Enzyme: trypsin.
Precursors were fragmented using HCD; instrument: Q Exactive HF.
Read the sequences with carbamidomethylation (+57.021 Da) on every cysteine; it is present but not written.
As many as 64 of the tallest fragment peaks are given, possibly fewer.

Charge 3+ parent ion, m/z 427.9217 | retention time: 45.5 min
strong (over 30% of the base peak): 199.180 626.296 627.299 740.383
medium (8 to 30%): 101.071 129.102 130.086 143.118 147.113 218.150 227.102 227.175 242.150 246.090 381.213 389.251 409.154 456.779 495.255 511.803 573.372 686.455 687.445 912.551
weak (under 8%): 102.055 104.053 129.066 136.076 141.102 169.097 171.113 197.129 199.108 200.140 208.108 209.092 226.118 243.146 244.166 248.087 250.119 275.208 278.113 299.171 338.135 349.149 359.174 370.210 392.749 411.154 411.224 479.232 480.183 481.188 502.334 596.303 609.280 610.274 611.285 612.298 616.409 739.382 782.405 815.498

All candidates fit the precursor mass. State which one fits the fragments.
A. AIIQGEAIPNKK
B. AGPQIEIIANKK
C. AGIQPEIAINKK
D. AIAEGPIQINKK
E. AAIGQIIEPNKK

Option: C; peptide: AGIQPEIAINKK. Series b and y, matched ions: 3 for A, 9 for B, 13 for C, 4 for D and 3 for E.

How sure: 99%
Fragment assignments:
y1: 147.11
y2: 275.21
y3: 389.25
y4: 502.33
y5: 573.37
y6: 686.46
y7: 815.50
y8: 912.55
y8(2+): 456.78
b2: 129.07
b3: 242.15
b4: 370.21
b6: 596.30
y1-H2O: 129.10
y1-NH3: 130.09
y9-H2O(2+): 511.80
a2: 101.07
int(GIQ): 299.17
int(PEIA): 411.22
imm E: 102.06
Probable co-eluting peptide: LIMNYAK, 2+, precursor 426.74. Ions: y2 218.15, b2 227.18, y3 381.21, y4 495.26, y5 626.30, y6 739.38